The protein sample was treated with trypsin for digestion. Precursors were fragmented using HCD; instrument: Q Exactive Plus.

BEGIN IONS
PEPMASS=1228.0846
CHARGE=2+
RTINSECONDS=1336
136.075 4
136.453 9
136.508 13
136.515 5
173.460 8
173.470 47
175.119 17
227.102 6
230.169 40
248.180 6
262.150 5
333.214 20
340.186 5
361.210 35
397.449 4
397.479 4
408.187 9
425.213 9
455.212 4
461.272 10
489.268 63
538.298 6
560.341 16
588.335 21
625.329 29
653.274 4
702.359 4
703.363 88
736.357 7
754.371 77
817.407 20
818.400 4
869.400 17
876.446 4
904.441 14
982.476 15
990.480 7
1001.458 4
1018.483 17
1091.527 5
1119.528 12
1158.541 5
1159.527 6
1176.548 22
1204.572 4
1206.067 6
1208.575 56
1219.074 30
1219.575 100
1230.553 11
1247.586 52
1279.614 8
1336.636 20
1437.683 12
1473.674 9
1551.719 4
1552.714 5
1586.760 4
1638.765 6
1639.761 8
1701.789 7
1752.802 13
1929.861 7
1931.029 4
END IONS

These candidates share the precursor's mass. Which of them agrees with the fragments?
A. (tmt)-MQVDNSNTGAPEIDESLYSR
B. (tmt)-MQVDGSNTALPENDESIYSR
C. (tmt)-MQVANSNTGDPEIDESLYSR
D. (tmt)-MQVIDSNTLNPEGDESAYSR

It is A, (tmt)-MQVDNSNTGAPEIDESLYSR. The b and y ion matches total 28 for A, 14 for B, 16 for C and 7 for D.

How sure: 99%
Annotation: 136.075 [Imm-Y], 175.119 [y1], 227.102 [int PE], 230.169 [cleaved tag], 262.150 [y2], 333.214 [a1], 340.186 [int PEI], 361.210 [b1], 408.187 [y3-NH3], 425.213 [y3], 455.212 [int PEID], 461.272 [a2], 489.268 [b2], 538.298 [y4], 560.341 [a3], 588.335 [b3], 625.329 [y5], 703.363 [b4], 736.357 [y6-H2O], 754.371 [y6], 817.407 [b5], 869.400 [y7], 876.446 [a6], 904.441 [b6], 982.476 [y8], 990.480 [a7], 1001.458 [b7-NH3], 1018.483 [b7], 1091.527 [a8], 1119.528 [b8], 1158.541 [b9-H2O], 1159.527 [b9-NH3], 1176.548 [b9], 1208.575 [y10], 1219.074 [parent-H2O++], 1219.575 [parent-NH3++], 1230.553 [b10-NH3], 1247.586 [b10], 1279.614 [y11], 1336.636 [y12], 1437.683 [y13], 1473.674 [b12], 1551.719 [y14], 1552.714 [y14 isotope], 1586.760 [b13], 1638.765 [y15], 1639.761 [y15 isotope], 1701.789 [b14], 1752.802 [y16]